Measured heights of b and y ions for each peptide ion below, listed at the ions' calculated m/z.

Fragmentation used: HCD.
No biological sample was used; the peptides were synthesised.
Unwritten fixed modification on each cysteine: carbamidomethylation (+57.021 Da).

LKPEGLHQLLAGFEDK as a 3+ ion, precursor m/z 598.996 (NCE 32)
147.11 ... 7 (y1), 242.19 ... 13 (b2), 262.14 ... 11 (y2), 391.18 ... 3 (y3), 452.26 ... 3 (b8++), 508.80 ... 2 (b9++), 510.77 ... 1 (y9++), 525.30 ... 1 (b5)
538.25 ... 2 (y4), 579.30 ... 6 (y10++), 595.27 ... 10 (y5), 635.84 ... 1 (y11++), 664.35 ... 8 (y12++), 666.31 ... 13 (y6), 728.88 ... 5 (y13++), 777.40 ... 100 (y14++)
779.39 ... 10 (y7), 841.45 ... 1 (y15++), 892.48 ... 8 (y8), 903.50 ... 1 (b8), 1020.54 ... 5 (y9), 1157.59 ... 6 (y10), 1270.68 ... 1 (y11), 1327.70 ... 2 (y12)

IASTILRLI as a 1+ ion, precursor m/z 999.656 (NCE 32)
185.13 ... 6 (b2), 245.19 ... 5 (y2), 272.16 ... 4 (b3), 373.21 ... 33 (b4), 401.29 ... 11 (y3), 486.29 ... 29 (b5), 514.37 ... 9 (y4), 599.38 ... 7 (b6)
627.46 ... 8 (y5), 755.48 ... 67 (b7), 815.53 ... 5 (y7), 868.56 ... 20 (b8), 886.57 ... 100 (y8)

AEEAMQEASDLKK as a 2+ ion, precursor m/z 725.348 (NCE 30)
147.11 ... 64 (y1), 201.09 ... 95 (b2), 275.21 ... 22 (y2), 330.13 ... 66 (b3), 388.29 ... 18 (y3), 401.17 ... 47 (b4), 590.35 ... 21 (y5), 625.31 ... 66 (y11++)
661.39 ... 51 (y6), 689.83 ... 19 (y12++), 790.43 ... 61 (y7), 918.49 ... 56 (y8), 1049.53 ... 100 (y9), 1120.57 ... 68 (y10), 1249.61 ... 18 (y11)